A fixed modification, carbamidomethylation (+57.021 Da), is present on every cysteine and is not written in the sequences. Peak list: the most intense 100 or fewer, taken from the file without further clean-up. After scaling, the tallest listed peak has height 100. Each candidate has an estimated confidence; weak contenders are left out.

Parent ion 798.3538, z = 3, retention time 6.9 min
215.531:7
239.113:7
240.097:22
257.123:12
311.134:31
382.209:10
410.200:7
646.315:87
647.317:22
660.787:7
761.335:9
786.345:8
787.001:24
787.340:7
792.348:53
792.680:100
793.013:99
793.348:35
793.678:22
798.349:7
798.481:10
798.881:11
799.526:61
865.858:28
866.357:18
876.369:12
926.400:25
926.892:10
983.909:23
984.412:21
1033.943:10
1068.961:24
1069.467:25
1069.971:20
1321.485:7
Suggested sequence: QQAVDSSKNDSNDKDDPSGNSGK
Assignment confidence: 0.90
PTMs: none | Calculated mass: 2392.0375 Da | Mass error: +0.9 ppm | Bonds covered: 7 of 22 | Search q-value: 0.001 | Neutral mass: 2392.040 Da | Residues whose order the peaks leave open: A3-V4, S6-D10, S11-K14, P17-K23
Explained peaks: {"239.113": "b(2)-H2O", "240.097": "b(2)-NH3", "257.123": "b(2)", "311.134": "b(3)-NH3", "410.200": "b(4)-NH3", "646.315": "y(7)", "647.317": "y(7) 13C", "660.787": "y(13)++", "761.335": "y(8)", "792.348": "precursor-H2O+++", "792.680": "precursor-NH3+++", "793.013": "precursor-NH3+++ 13C", "793.348": "precursor-NH3+++ 13C2", "793.678": "precursor-NH3+++ 13C3", "798.349": "precursor+++", "865.858": "b(16)-NH3++", "866.357": "b(16)-NH3++ 13C", "876.369": "y(9)", "926.400": "y(18)++", "983.909": "y(19)++", "984.412": "y(19)++ 13C", "1068.961": "y(21)++", "1069.467": "y(21)++ 13C", "1069.971": "y(21)++ 13C2"}

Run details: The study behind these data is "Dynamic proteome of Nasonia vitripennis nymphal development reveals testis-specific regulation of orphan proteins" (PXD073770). This one is from Nasonia vitripennis. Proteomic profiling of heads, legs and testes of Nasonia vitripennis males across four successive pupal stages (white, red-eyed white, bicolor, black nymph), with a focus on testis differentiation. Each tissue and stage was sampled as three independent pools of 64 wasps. The enzyme used for digestion was trypsin. Instrument of acquisition: Q Exactive HF.